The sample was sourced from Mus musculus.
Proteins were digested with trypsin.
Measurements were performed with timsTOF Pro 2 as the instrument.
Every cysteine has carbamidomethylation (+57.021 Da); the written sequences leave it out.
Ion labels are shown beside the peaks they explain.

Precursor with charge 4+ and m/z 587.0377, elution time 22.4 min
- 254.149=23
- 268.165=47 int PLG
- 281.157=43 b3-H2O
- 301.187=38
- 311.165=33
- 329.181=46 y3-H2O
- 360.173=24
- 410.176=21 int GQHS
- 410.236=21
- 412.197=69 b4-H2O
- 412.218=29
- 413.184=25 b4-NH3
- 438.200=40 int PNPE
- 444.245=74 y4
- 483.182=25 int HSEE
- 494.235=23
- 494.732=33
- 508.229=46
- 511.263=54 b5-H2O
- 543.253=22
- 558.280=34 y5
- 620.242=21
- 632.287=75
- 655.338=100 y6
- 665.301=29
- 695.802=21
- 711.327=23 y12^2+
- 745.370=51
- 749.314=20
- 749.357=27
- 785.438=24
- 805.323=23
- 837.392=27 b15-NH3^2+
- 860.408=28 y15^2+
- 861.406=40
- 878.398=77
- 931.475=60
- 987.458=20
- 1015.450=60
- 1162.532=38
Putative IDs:
  QAVMVPLGQHSEEHFPNPEAK, 90%
Modified residues: none; Molecular formula: C103H157N29O32S; Calculated monoisotopic mass: 2344.1270 Da; Intensity explained: 43%; Cleavages seen: 5 of 20; From protein: Polyunsaturated fatty acid lipoxygenase ALOX15 (Alox15, P39654); Protein positions: 601-621